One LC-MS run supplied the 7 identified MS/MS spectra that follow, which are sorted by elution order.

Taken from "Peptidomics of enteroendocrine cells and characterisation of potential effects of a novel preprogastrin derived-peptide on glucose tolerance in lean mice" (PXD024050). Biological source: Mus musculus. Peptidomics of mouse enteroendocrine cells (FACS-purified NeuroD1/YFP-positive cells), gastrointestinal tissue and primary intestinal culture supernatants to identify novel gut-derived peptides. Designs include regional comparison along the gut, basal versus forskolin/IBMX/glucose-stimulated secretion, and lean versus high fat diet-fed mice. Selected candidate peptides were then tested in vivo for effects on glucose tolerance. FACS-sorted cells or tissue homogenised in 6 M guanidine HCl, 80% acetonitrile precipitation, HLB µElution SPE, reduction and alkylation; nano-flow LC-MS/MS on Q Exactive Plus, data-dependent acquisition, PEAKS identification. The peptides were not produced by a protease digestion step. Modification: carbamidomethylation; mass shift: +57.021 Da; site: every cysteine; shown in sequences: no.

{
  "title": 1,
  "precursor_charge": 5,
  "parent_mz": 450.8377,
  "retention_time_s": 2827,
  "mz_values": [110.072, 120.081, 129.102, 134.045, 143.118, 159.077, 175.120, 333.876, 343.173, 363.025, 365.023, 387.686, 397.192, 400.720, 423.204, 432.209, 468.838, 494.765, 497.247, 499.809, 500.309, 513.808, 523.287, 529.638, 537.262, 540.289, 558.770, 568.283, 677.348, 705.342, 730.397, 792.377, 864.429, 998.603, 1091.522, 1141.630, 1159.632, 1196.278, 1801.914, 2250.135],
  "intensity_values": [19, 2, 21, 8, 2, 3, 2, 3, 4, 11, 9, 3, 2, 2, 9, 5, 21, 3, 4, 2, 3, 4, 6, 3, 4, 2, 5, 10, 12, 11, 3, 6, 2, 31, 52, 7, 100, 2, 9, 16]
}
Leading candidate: GREPGAHSALDTREEKRLLD - probable
Assigned peaks:
110.072  H immonium
134.045  y(1)
159.077  SA internal
343.173  b(3)
387.686  b(8)-H2O++
423.204  b(4)-NH3
432.209  b(9)++
497.247  b(5)
537.262  b(11)-H2O++
540.289  a(6)
568.283  b(6)
677.348  a(7)
705.342  b(7)
792.377  b(8)
1091.522  b(11)
1141.630  y(9)-H2O
1159.632  y(9)

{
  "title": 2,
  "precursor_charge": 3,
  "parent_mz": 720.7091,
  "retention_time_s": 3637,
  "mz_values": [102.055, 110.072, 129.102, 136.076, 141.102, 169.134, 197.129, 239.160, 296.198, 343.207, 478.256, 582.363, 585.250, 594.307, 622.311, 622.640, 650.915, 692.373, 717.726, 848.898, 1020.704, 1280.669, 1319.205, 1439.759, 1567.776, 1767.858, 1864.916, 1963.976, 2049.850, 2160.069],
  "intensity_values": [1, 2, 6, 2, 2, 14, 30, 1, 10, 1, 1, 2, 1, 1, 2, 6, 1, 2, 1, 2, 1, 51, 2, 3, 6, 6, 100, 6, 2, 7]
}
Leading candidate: PVVPAEATDPVEQRAQEAPR - probable
Assigned peaks:
102.055  E immonium
169.134  a(2)
197.129  b(2)
296.198  b(3)
343.207  y(3)
478.256  y(8)++
585.250  PAEATD internal
622.311  y(17)+++
1280.669  y(11)
1567.776  y(14)
1767.858  y(16)
1864.916  y(17)
1963.976  y(18)

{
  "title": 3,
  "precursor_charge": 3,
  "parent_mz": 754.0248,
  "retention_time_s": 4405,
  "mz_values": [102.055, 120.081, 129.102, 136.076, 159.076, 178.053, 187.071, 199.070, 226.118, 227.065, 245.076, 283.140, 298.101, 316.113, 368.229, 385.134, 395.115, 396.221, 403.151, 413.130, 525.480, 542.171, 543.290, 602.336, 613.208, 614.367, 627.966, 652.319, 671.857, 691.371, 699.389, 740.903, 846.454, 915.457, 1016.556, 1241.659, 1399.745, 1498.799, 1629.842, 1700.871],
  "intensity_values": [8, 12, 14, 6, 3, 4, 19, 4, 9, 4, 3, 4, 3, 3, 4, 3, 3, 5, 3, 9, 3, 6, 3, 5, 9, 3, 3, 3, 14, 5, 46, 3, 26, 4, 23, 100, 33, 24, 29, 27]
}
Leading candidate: EDGEEAMVGTPQGLFPQGGKGR - confident
Assigned peaks:
102.055  a(1)
120.081  F immonium
159.076  GT internal
187.071  GE internal
226.118  PQ internal
227.065  b(2)-H2O
245.076  b(2)
283.140  PQG internal
298.101  GEE-H2O internal
316.113  GEE internal
396.221  PQGL internal
413.130  b(4)-H2O
542.171  b(5)-H2O
543.290  PQGLF internal
602.336  y(6)
613.208  b(6)-H2O
671.857  y(13)++
691.371  y(14)-H2O++
699.389  y(7)
740.903  y(15)-H2O++
846.454  y(8)
915.457  y(18)++
1016.556  y(10)
1241.659  y(12)
1399.745  y(14)
1498.799  y(15)
1629.842  y(16)
1700.871  y(17)

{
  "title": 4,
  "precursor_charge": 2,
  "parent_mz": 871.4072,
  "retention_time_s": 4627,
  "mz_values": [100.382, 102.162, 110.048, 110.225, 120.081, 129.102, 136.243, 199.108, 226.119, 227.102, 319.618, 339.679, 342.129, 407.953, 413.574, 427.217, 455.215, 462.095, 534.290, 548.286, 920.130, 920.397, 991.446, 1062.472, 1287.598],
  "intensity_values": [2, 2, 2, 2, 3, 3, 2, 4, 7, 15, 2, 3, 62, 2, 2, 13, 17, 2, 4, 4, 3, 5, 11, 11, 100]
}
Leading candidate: PEDLPQAAEQDEMRL - confident
Assigned peaks:
199.108  a(2)
226.119  PQ internal
227.102  b(2)
342.129  b(3)
427.217  a(4)
455.215  b(4)
548.286  y(4)
920.397  y(7)
991.446  y(8)
1062.472  y(9)
1287.598  y(11)

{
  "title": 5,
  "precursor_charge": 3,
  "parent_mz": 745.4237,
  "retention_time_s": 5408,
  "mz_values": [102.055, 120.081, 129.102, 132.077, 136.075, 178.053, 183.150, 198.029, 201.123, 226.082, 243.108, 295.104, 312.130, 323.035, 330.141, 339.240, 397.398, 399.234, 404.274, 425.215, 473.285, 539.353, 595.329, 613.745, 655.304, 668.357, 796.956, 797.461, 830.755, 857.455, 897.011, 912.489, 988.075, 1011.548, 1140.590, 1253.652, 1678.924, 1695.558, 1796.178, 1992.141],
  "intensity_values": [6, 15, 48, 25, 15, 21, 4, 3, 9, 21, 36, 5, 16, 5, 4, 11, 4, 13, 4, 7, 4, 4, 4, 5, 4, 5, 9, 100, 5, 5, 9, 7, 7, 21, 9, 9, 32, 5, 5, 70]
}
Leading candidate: NQSLLSPLKLEVDPNIQAVR - probable
Assigned peaks:
102.055  E immonium
201.123  SL internal
226.082  b(2)-NH3
243.108  b(2)
312.130  b(3)-H2O
330.141  b(3)
339.240  PLK internal
399.234  y(7)++
425.215  b(4)-H2O
473.285  y(4)
797.461  y(7)
912.489  y(8)
988.075  y(18)-NH3++
1011.548  y(9)
1140.590  y(10)
1678.924  y(15)
1992.141  y(18)

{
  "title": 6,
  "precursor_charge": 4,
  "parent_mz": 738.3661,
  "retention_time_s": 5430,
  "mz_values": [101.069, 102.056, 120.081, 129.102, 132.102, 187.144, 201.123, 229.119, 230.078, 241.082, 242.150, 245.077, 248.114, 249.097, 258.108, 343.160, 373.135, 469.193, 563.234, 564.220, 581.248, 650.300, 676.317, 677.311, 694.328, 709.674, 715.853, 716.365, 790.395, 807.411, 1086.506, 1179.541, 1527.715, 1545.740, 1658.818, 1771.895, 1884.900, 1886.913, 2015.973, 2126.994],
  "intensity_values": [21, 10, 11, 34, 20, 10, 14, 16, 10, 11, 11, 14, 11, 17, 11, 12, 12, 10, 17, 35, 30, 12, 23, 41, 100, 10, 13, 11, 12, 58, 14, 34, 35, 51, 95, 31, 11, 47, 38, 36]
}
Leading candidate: QHWEIIQEDILDNVNDKNEKEEVI - probable
Assigned peaks:
101.069  a(1)
102.056  E immonium
132.102  y(1)
201.123  DI-CO internal
229.119  DI internal
230.078  DN internal
242.150  IQ internal
245.077  ED internal
248.114  b(2)-H2O
249.097  b(2)-NH3
258.108  QE internal
343.160  LDN internal
373.135  QED internal
563.234  b(4)-H2O
564.220  b(4)-NH3
581.248  b(4)
676.317  b(5)-H2O
677.311  b(5)-NH3
694.328  b(5)
715.853  y(12)++
790.395  b(6)-NH3
807.411  b(6)
1179.541  b(9)
1527.715  y(13)-H2O
1545.740  y(13)
1658.818  y(14)
1771.895  y(15)
1886.913  y(16)
2015.973  y(17)
2126.994  y(18)-NH3

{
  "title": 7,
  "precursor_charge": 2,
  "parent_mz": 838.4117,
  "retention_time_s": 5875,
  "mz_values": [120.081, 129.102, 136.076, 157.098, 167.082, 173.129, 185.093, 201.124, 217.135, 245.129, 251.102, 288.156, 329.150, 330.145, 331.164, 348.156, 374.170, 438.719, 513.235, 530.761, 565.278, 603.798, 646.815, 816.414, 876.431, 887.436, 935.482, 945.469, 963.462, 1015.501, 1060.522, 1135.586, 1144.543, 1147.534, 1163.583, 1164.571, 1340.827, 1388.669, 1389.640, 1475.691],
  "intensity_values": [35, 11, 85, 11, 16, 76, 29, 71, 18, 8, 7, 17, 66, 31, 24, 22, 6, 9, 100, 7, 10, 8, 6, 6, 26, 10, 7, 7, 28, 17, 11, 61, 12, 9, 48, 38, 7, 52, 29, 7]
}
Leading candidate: SLSPFEQRAFPSYF - confident
Assigned peaks:
120.081  F immonium
136.076  Y immonium
157.098  SP-CO internal
167.082  SP-H2O internal
173.129  a(2)
185.093  SP internal
201.124  b(2)
217.135  PF-CO internal
245.129  PF internal
251.102  SY internal
288.156  b(3)
329.150  y(2)
330.145  PSY-H2O internal
348.156  PSY internal
374.170  PFE internal
513.235  y(4)
887.436  y(7)
1015.501  y(8)
1135.586  a(10)
1144.543  y(9)
1163.583  b(10)
1388.669  y(11)
1475.691  y(12)